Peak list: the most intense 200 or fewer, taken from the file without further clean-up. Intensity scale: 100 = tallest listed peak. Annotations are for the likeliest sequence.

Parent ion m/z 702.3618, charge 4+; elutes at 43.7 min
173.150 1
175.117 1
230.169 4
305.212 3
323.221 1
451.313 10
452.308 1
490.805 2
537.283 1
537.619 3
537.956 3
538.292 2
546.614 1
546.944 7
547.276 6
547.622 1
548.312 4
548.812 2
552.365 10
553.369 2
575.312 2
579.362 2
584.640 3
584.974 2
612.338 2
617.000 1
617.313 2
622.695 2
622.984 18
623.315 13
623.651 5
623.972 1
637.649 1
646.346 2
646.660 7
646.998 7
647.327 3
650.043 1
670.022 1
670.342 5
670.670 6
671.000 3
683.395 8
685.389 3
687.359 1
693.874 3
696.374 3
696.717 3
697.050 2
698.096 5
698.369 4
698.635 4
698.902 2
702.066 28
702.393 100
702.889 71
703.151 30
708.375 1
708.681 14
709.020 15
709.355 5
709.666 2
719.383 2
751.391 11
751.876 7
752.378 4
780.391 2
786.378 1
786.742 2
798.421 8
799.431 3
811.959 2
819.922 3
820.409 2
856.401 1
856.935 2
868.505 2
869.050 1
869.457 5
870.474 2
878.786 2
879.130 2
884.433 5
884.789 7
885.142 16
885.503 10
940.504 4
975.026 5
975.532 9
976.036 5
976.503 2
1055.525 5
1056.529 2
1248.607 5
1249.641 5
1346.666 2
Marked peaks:
451.313 → y1 +K[TMTpro]
552.365 → y2 +T
683.395 → y3 +M
798.421 → y4 +D
869.457 → y5 +A
940.504 → y6 +A
1055.525 → y7 +D
856.401 → y12²⁺
490.805 → b3²⁺ +[TMTpro]-NK[TMTpro]E
548.312 → b4²⁺ +D
612.338 → b5²⁺ +Q
693.874 → b6²⁺ +Y
751.391 → b7²⁺ +D
819.922 → b8²⁺ +H
546.944 → b8³⁺
584.640 → b9³⁺ +L
622.984 → b10³⁺ +D
646.660 → b11³⁺ +A
670.342 → b12³⁺ +A
708.681 → b13³⁺ +D
698.096 → precursor-NH3⁴⁺
305.212 → whole tag
547.276 → b8³⁺ isotope
548.812 → b4²⁺ isotope
553.369 → y2 isotope
584.974 → b9³⁺ isotope
623.315 → b10³⁺ isotope
623.651 → b10³⁺ 2nd isotope
646.998 → b11³⁺ isotope
647.327 → b11³⁺ 2nd isotope
670.670 → b12³⁺ isotope
671.000 → b12³⁺ 2nd isotope
709.020 → b13³⁺ isotope
709.355 → b13³⁺ 2nd isotope
799.431 → y4 isotope
1056.529 → y7 isotope
Ranked matches: {"[TMTpro]-NK[TMTpro]EDQYDHLDAADMTK[TMTpro]": "99%"}
PTMs: a TMTpro tag on the N-terminus, a TMTpro tag on K2 and a TMTpro tag on K16; Chemical formula: C102[13C]21H195N25[15N]6O40S; Mass error: -8.7 ppm; Species: Homo sapiens

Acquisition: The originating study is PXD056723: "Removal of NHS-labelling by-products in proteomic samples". Organisms in this study: Homo sapiens and Bos taurus. Experimental condition: strain: Expi293; material: cell line tryptic peptides; treatment: Tris quench. The protein sample was treated with trypsin for digestion. The peptide ions were fragmented by HCD; the mass spectrometer was Orbitrap Ascend.